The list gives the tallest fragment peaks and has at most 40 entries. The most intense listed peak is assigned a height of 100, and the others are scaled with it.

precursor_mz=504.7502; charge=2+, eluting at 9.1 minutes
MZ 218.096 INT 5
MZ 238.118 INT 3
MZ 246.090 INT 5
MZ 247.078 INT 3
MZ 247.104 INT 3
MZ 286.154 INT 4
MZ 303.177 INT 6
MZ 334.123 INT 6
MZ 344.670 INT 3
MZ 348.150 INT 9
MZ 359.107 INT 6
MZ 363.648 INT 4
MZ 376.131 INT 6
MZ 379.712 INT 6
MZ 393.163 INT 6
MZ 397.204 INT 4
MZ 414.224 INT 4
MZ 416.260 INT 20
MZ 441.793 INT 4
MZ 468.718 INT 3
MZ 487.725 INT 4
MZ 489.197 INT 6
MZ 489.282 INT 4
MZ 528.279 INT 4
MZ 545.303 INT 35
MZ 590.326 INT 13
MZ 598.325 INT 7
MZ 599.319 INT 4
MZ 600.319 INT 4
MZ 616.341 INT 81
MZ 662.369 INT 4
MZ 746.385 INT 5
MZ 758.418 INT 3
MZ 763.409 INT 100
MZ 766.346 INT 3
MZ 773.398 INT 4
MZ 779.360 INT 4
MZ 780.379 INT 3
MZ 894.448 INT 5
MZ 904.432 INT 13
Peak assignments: y2+ 303.177 | y3+ 416.260 | y4+ 545.303 | y5+ 616.341 | y6+ 763.409 | y7+ 894.448 | b2+ 246.090 | b3+ 393.163 | y2-NH3+ 286.154 | y4-NH3+ 528.279 | y5-H2O+ 598.325 | y5-NH3+ 599.319 | y6-NH3+ 746.385 | b3-NH3+ 376.131 | a2+ 218.096
Candidate: NMFAEIQR
Estimated probability: 0.99
Mods: none | Molecular formula: C43H69N13O13S | Precursor error: -0.0 ppm | Matched intensity: 70% | Backbone bonds with an ion: 6 of 7 | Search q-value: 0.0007 | Protein: Beta-xylanase (Cthe_0912, A3DDW7) | Position in protein: 315-322 | Organism: Acetivibrio thermocellus | Order not shown by the fragments: Q7-R8

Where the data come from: This one is from Acetivibrio thermocellus DSM 2360. Sample conditions: strain: DSM 2360; material: secretome; medium: MTC medium with cellobiose. Proteins were digested with trypsin. Spectra from timsTOF HT.